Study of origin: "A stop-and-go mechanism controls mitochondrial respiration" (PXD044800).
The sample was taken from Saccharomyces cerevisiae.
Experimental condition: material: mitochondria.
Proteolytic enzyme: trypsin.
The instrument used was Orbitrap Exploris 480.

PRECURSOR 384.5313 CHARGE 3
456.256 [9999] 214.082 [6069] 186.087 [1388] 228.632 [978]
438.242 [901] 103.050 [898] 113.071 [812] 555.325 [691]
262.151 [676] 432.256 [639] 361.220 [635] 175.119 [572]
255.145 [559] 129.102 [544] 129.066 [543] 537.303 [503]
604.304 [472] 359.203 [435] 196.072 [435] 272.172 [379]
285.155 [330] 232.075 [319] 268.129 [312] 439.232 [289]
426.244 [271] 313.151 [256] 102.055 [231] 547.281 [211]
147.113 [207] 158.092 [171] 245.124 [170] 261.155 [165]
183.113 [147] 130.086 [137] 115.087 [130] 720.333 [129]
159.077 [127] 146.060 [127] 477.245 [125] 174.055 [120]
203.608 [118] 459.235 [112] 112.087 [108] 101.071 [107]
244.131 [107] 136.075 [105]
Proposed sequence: KSW[+3.9949]AAGDAVSR
Confidence: low
Close rivals: none
Precursor neutral mass: 1150.572 Da
Ion assignments:
Imm-R-17: 112.087
y1-17: 158.092
y1: 175.119
b3^2+: 203.608
y2-17: 245.124
y2: 262.151
y3: 361.220
y4: 432.256
b4-18: 459.235
b4: 477.245
y5: 547.281
y6: 604.304
b7: 720.333